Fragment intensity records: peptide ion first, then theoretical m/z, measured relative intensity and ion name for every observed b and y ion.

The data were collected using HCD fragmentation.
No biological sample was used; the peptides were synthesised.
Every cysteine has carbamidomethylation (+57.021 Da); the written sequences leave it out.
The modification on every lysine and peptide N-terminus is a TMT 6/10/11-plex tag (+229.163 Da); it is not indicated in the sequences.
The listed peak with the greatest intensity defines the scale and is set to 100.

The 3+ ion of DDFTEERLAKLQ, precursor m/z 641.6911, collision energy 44
147.076 22 y1
260.160 9 y2
345.197 40 b1
460.224 100 b2
479.324 8 y6^2
543.845 13 y7^2
561.767 7 b7^2
607.292 26 b3
617.418 9 y3
618.309 1 b8^2
653.827 2 b9^2
688.456 13 y4
708.340 17 b4
732.425 6 y10^2
789.938 3 y11^2
801.540 10 y5
837.383 19 b5
966.425 8 b6

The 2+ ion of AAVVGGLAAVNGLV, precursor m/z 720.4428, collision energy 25
231.170 13 y2
402.235 13 y4
471.313 13 b3
501.303 7 y5
570.381 20 b4
627.403 7 b5
684.424 20 b6
797.508 40 b7
868.545 60 b8
939.582 100 b9
1038.651 67 b10
1152.694 13 b11
1209.715 20 b12

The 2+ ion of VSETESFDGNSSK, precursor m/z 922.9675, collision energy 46
329.239 100 b1
376.276 42 y1
416.271 60 b2
463.308 26 y2
545.313 68 b3
550.340 24 y3
646.361 34 b4
664.383 7 y4
721.404 33 y5
775.404 33 b5
836.431 7 y6
862.436 13 b6
983.500 2 y7
1009.504 2 b7
1070.532 3 y8
1124.531 9 b8
1181.552 2 b9
1295.595 1 b10

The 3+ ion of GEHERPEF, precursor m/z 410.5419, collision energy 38
166.086 22 y1
277.150 20 b3^2
287.192 31 b1
341.672 6 b4^2
392.182 11 y3
407.696 5 y6^2
416.234 100 b2
419.722 13 b5^2
468.248 3 b6^2
532.770 6 b7^2
548.283 15 y4
553.293 14 b3
677.325 31 y5
682.336 5 b4
814.384 3 y6

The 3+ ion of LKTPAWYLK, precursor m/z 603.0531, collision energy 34
343.254 10 b1
350.760 19 b2^2
376.276 53 y1
401.284 69 b3^2
419.755 1 y4^2
449.810 2 b4^2
485.328 100 b5^2
489.360 59 y2
503.800 5 y6^2
554.324 1 y7^2
578.368 86 b6^2
652.423 58 y3
659.900 55 b7^2
700.512 5 b2
716.442 18 b8^2
732.953 16 y8^2
801.560 8 b3
838.502 26 y4
909.540 6 y5
969.650 7 b5
1006.592 21 y6
1107.640 3 y7
1155.729 2 b6
1318.792 1 b7

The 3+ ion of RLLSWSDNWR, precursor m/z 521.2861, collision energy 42
175.119 65 y1
193.639 35 b1^2
250.181 8 b2^2
306.723 6 b3^2
350.239 10 b4^2
361.198 16 y2
386.271 9 b1
443.279 7 b5^2
475.241 83 y3
486.795 9 b6^2
544.309 100 b7^2
590.268 22 y4
601.330 35 b8^2
612.439 6 b3
677.300 70 y5
694.370 5 b9^2
699.471 7 b4
863.379 22 y6
950.411 20 y7
1063.496 6 y8
1087.610 7 b7
1176.580 3 y9
1201.653 3 b8

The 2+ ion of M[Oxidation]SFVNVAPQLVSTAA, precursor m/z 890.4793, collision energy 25
161.092 3 y2
262.140 2 y3
349.172 3 y4
448.240 2 y5
561.324 1 y6
611.306 4 b3
710.374 5 b4
786.436 11 y8
824.417 5 b5
857.473 3 y9
923.486 25 b6
994.523 100 b7
1219.634 6 b9
1332.718 4 b10
1431.787 3 b11